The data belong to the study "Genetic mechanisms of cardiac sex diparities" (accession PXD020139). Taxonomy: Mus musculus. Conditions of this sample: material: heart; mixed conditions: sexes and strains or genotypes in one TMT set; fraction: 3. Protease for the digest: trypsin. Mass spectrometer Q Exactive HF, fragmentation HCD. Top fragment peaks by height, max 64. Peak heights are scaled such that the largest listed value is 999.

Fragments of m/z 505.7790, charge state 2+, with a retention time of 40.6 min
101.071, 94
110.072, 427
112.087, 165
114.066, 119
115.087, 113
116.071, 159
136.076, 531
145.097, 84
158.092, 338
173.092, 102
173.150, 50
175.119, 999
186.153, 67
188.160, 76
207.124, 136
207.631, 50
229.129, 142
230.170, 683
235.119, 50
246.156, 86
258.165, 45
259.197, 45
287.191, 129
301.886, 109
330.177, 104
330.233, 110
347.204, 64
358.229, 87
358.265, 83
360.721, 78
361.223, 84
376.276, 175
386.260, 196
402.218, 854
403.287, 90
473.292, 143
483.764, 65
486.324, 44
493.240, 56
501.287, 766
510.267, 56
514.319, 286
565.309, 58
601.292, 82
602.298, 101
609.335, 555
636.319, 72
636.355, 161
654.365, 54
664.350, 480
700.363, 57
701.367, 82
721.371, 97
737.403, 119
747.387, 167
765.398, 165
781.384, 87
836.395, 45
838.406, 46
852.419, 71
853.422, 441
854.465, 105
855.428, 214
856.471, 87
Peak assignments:
imm(R-NH3)	112.09
imm(Y)	136.08
internal TA-CO	145.10
y1-NH3+	158.09
internal TA	173.09
y1+	175.12
y2-NH3+	229.13
whole tag	230.17
y2+	246.16
a1+	259.20
b1+	287.19
y3-NH3+	330.18
y3+	347.20
b2+	402.22
a3+	473.29
y4-NH3+	493.24
b3+	501.29
y4+	510.27
y5+	609.34
a4+	636.36
b4+	664.35
a5+	737.40
b5-H2O+	747.39
b5+	765.40
Match: (tmt)-GDVYTAR, very strong, 99%
PTMs: a TMT 6/10/11-plex tag on the N-terminus
Calculated mass: 1009.5395 Da
Precursor error: +3.9 ppm
Intensity explained: 61%
Organism: Mus musculus